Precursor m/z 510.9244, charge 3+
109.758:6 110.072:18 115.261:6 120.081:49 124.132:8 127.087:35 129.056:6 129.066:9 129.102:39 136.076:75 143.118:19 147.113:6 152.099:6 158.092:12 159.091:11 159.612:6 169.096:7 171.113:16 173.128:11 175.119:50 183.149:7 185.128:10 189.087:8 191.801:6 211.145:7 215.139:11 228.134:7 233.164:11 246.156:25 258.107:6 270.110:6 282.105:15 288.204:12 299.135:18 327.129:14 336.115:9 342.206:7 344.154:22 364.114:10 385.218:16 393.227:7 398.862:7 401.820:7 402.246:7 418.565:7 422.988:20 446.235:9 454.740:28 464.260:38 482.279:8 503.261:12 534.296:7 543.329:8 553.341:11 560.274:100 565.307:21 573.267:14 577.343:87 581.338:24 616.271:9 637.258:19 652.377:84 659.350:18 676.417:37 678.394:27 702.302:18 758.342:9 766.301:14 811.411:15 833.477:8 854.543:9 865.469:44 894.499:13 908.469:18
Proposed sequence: DRLPVALEM(+15.99)EADR 99%
Theoretical neutral mass: 1529.7508 Da
Precursor mass error: +0.4 ppm
Bonds covered: 6 of 12
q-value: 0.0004
Observed mass: 1529.751 Da
Residues the ladder does not order: D1-L3, P4-V5, M9-D12
Fragment annotation: y1-NH3 158.092; y1 175.119; y3-NH3 344.154; b3 385.218; b4-H2O 464.260; a5 553.341; b5 581.338; y5 637.258; b6 652.377; y6-CH4SO 702.302; y6 766.301; b8 894.499

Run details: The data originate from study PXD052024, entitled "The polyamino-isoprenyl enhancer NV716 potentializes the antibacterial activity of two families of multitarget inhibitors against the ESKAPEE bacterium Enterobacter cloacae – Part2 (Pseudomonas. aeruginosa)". The analysed material came from Pseudomonas aeruginosa BWHPSA046. Experimental condition: strain: PAO1; material: total cell lysate; extract: streptavidin enrichment of desthiobiotin-clicked proteins. Protease: trypsin. Analysis was carried out on Q Exactive Plus. Fragment peaks have been charge-reduced to 1+ wherever their charge could be determined.